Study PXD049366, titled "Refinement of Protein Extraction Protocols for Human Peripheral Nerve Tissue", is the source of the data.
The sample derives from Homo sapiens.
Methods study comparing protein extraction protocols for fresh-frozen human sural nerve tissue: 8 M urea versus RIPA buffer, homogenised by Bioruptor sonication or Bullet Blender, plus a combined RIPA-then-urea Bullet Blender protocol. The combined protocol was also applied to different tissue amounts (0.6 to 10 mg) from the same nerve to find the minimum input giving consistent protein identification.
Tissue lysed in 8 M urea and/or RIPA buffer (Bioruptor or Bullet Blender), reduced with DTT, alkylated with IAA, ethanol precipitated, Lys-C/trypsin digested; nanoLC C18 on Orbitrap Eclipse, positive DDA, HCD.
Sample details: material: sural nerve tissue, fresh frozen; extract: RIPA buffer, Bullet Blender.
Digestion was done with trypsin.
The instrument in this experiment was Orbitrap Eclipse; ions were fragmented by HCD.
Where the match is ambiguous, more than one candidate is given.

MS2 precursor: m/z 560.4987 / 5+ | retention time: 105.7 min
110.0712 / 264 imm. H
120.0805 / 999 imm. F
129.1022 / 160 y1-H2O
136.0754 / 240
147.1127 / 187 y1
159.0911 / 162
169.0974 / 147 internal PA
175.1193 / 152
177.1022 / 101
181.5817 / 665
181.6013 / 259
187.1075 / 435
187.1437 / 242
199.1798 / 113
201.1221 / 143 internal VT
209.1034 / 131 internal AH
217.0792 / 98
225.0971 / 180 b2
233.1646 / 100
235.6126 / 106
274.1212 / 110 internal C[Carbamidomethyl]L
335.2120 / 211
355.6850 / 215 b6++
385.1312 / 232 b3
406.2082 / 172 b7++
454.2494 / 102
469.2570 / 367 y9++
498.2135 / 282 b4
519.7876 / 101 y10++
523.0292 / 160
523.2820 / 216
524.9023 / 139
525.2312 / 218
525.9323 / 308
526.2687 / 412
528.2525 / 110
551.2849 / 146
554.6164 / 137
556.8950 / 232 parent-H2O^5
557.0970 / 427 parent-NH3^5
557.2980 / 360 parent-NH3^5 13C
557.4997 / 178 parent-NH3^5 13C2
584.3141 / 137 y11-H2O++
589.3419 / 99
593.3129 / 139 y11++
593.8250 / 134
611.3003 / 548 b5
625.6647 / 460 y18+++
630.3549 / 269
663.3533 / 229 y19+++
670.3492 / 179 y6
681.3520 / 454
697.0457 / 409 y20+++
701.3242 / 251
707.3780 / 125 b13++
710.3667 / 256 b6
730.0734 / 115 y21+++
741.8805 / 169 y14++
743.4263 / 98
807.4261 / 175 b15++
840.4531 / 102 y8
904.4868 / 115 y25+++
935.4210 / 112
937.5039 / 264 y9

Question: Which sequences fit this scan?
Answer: SHC[Carbamidomethyl]LLVTLAAHLPAEFTPAVHASLDK, 0.99

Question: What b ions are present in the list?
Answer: b2, b3, b4, b5, b6, b7, b13 and b15.

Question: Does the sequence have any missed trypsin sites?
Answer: Count: 0.